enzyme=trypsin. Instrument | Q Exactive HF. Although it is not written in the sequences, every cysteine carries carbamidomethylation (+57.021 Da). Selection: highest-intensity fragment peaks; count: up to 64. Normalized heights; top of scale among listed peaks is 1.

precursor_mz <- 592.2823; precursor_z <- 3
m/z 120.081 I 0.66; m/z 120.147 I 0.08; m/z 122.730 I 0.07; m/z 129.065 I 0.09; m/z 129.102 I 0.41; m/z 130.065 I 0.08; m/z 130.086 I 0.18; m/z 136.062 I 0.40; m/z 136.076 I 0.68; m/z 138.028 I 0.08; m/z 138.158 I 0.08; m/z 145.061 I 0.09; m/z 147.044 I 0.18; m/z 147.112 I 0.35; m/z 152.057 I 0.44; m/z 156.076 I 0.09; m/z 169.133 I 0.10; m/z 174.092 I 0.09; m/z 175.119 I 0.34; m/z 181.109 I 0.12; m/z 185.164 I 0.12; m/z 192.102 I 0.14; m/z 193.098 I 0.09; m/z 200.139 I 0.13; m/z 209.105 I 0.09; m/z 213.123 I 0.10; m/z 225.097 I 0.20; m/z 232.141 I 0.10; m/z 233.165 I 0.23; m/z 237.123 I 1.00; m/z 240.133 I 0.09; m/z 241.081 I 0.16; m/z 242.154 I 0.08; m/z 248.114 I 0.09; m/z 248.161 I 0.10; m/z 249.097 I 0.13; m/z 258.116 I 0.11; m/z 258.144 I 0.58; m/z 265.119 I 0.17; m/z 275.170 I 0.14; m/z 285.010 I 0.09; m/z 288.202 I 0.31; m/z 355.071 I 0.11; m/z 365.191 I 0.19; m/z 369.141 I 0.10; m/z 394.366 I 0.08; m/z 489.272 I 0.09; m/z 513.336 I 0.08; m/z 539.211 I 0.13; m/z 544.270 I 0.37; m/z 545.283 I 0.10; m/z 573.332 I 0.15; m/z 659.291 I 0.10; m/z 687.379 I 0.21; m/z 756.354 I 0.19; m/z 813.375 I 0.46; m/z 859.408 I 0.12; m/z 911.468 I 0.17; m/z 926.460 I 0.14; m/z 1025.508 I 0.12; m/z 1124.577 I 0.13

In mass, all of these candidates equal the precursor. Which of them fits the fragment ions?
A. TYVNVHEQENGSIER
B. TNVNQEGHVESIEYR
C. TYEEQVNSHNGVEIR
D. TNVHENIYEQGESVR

(C)

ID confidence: confident
Assignments: y1 (175.119), y2 (288.202), y5 (573.332), y6 (687.379), y8 (911.468), y9 (1025.508), y10 (1124.577), b2 (265.119), a2 (237.123), imm. Y (136.076)